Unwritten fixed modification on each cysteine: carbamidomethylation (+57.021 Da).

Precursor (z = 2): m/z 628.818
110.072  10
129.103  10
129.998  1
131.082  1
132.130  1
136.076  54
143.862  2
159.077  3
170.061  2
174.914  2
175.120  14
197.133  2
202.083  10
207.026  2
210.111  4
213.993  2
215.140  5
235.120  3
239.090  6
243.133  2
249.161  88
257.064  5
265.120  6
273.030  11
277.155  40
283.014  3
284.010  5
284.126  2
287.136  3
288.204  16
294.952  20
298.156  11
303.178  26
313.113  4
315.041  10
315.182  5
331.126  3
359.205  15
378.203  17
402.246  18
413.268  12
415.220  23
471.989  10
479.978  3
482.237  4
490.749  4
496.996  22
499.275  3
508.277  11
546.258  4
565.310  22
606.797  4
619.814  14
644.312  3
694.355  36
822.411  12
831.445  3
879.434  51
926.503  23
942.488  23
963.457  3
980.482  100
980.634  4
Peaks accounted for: 175.120 is y1, 303.178 is y2, 402.246 is y3, 565.310 is y4, 694.355 is y5, 822.411 is y6, 879.434 is y7, 980.482 is y8, 490.749 is y8++, 277.155 is b2, 378.203 is b3, 963.457 is y8-NH3, 546.258 is b5-NH3, 249.161 is a2, 619.814 is p-H2O++, 131.082 is internal TG-CO, 159.077 is internal TG, 265.120 is internal YT, 287.136 is internal TGQ, 136.076 is Y immonium
Best candidate: LYTGQEYVQR, confident
Chemical formula: C56H85N15O18; Monoisotopic mass: 1255.6197 Da; Protein: V-type proton ATPase 116 kDa subunit a 2 (ATP6V0A2, Q9Y487); Order not shown by the fragments: L1-Y2

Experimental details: The material is from Homo sapiens. The fragments were produced by HCD.